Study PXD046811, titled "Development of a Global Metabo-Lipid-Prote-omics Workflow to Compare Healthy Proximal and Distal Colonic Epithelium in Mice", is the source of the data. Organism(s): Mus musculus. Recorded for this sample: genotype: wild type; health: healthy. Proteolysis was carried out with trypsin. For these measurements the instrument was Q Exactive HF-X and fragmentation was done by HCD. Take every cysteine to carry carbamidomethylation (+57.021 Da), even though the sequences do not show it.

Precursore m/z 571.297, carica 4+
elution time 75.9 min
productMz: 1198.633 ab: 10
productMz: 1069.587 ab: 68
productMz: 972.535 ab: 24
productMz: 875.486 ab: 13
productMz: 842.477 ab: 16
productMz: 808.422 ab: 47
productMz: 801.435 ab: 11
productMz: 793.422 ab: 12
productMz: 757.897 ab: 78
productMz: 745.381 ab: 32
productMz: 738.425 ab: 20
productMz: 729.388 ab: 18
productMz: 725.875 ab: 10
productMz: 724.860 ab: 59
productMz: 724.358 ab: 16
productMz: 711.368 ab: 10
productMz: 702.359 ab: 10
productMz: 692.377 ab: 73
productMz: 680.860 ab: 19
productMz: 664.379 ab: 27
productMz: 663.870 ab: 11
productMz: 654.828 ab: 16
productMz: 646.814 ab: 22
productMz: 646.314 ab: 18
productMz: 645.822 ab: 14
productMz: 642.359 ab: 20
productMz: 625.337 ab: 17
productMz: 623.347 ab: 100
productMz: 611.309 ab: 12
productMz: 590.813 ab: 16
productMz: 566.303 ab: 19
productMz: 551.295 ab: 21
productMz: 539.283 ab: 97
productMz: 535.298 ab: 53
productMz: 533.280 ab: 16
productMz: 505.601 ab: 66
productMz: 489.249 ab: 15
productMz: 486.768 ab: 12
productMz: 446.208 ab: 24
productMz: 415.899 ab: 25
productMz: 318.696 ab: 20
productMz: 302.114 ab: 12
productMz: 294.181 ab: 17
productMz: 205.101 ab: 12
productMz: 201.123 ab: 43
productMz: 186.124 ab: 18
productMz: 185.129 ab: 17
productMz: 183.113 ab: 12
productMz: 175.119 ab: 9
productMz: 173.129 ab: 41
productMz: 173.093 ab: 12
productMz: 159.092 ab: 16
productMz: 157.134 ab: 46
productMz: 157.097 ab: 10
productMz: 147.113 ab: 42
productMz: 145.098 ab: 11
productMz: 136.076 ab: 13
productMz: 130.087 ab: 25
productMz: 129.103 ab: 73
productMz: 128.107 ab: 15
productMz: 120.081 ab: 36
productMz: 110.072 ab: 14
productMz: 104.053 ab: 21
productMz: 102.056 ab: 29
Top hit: LVHSNLEEDPEEVRVEFIK - 0.90
PTMs: none; Calculated mass: 2281.1590 Da; Matched intensity: 28%; Cleavages seen: 6 of 18; Protein match: Intraflagellar transport protein 22 homolog (Ift22, Q9DAI2); Neutral mass: 2281.159 Da; Residues whose order the peaks leave open: L1-N5, P10-I18
Fragment matches:
Imm-E: 102.056
Imm-H: 110.072
Imm-F: 120.081
y1-H2O+: 129.103
y1-NH3+: 130.087
y1+: 147.113
y10+++: 415.899
b5-H2O+: 533.280
b5+: 551.295
y9-NH3++: 566.303
y10++: 623.347
b6+: 664.379
y11++: 680.860
y12++: 745.381
b7+: 793.422